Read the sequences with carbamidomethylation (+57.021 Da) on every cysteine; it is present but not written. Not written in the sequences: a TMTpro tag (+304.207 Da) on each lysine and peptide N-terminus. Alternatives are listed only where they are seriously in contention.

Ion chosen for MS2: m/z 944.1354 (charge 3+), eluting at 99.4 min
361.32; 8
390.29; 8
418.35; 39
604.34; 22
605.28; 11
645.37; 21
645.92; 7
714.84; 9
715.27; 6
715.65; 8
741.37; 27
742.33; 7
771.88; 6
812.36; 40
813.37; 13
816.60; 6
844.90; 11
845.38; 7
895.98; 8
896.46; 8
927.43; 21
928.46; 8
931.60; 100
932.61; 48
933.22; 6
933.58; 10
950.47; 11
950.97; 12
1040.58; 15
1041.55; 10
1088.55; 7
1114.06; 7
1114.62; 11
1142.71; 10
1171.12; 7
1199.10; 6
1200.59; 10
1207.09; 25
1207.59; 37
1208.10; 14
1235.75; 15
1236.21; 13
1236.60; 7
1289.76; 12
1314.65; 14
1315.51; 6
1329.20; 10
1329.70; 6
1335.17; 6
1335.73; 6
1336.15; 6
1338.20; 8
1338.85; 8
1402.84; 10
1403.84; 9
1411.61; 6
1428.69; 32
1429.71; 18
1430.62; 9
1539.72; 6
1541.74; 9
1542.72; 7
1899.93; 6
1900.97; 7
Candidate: IPSITDPNFINNCLDAHNEWR (99%)
PTMs: only the fixed ones
Chemical formula: C118[13C]7H189N33[15N]2O38S
Monoisotopic mass: 2829.3829 Da
Precursor mass error: +0.5 ppm
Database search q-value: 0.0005
Order not fixed by the main ion series: P2-T5, P7-N8, W20-R21
Matched peaks:
361.32; 8 y2
390.29; 8 a1
418.35; 39 b1
604.34; 22 y4
605.28; 11 y4 M+1
645.37; 21 b9++
645.92; 7 ?
714.84; 9 y11++
715.27; 6 ?
715.65; 8 ?
741.37; 27 y5
742.33; 7 y5 M+1
771.88; 6 ?
812.36; 40 y6
813.37; 13 y6 M+1
816.60; 6 b5
844.90; 11 y13++
845.38; 7 ?
895.98; 8 b13++
896.46; 8 ?
927.43; 21 y7
928.46; 8 y7 M+1
931.60; 100 b6
932.61; 48 b6 M+1
933.22; 6 ?
933.58; 10 ?
950.47; 11 y15++
950.97; 12 ?
1040.58; 15 y8
1041.55; 10 y8 M+1
1088.55; 7 ?
1114.06; 7 b17++
1114.62; 11 ?
1142.71; 10 b8
1171.12; 7 b18++
1199.10; 6 ?
1200.59; 10 y9
1207.09; 25 y20++
1207.59; 37 ?
1208.10; 14 ?
1235.75; 15 b19++
1236.21; 13 ?
1236.60; 7 ?
1289.76; 12 b9
1314.65; 14 y10
1315.51; 6 y10 M+1
1329.20; 10 ?
1329.70; 6 ?
1335.17; 6 ?
1335.73; 6 ?
1336.15; 6 ?
1338.20; 8 ?
1338.85; 8 ?
1402.84; 10 b10
1403.84; 9 b10 M+1
1411.61; 6 y11-NH3
1428.69; 32 y11
1429.71; 18 y11 M+1
1430.62; 9 ?
1539.72; 6 ?
1541.74; 9 y12
1542.72; 7 y12 M+1
1899.93; 6 y15
1900.97; 7 y15 M+1

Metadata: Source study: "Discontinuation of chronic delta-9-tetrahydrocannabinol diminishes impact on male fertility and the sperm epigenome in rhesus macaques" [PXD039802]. Sample species: Macaca mulatta. Recorded for this sample: run type: fraction series; material: seminal fluid; mixed conditions: pre-THC, moderate THC, heavy THC and post-discontinuation samples plus pooled reference. Proteins were subjected to digestion with trypsin. Instrument = Orbitrap Fusion. Fragments were measured at unit resolution, so match them within 0.5 m/z.